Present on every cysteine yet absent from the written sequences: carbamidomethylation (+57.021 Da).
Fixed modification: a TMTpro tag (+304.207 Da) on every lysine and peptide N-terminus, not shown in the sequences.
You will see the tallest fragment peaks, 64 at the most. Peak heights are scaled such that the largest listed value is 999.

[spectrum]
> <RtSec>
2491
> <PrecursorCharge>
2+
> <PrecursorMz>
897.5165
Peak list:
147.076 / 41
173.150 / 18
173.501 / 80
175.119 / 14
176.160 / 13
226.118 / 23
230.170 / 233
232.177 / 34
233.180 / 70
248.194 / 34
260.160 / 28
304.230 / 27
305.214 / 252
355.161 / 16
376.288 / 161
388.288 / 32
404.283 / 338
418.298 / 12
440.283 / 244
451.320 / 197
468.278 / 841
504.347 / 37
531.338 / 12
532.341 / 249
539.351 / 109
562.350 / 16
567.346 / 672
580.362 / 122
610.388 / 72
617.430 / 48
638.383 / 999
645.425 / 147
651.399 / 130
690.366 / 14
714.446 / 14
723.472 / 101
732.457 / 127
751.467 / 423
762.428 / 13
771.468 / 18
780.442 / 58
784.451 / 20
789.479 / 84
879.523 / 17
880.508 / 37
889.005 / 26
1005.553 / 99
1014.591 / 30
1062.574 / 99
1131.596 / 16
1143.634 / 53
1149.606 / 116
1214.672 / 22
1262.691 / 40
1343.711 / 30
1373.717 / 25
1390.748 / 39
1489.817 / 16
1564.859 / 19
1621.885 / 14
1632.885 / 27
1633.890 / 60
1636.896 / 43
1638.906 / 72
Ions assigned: 451.32 [y1 +K]; 580.36 [y2 +E]; 651.40 [y3 +A]; 780.44 [y4 +E]; 1005.55 [y6 +PQ]; 1062.57 [y7 +G]; 1149.61 [y8 +S]; 1262.69 [y9 +L]; 1390.75 [y10 +Q]; 404.28 [b1 +V]; 532.34 [b2 +Q]; 645.43 [b3 +L]; 732.46 [b4 +S]; 789.48 [b5 +G]; 1014.59 [b7 +PQ]; 1143.63 [b8 +E]; 1214.67 [b9 +A]; 1343.71 [b10 +E]; 562.35 [y2-18]; 762.43 [y4-18]; 1131.60 [y8-18]; 1373.72 [y10-17]; 714.45 [b4-18]; 771.47 [b5-18]; 376.29 [a1]; 504.35 [a2]; 617.43 [a3]; 889.01 [precursor-17(2+)]; 355.16 [internal PQE]; 305.21 [intact tag]
Best candidate: VQLSGPQEAEK
Probability correct: 99%
Not ruled out: none
Modified residues: only the fixed ones; Chemical formula: C66[13C]14H134N16[15N]4O25; Explained intensity: 37%; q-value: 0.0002; Protein match: COP9 signalosome complex subunit 3 (Cops3, Q68FW9); Protein's organism: Rattus norvegicus; Neutral mass: 1793.018 Da; Order not fixed by the main ion series: P6-Q7

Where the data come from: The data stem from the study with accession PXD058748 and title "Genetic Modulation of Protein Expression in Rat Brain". Material from Rattus norvegicus was analysed. Cleavage enzyme: trypsin. MS instrument: Orbitrap Fusion | fragmentation: HCD.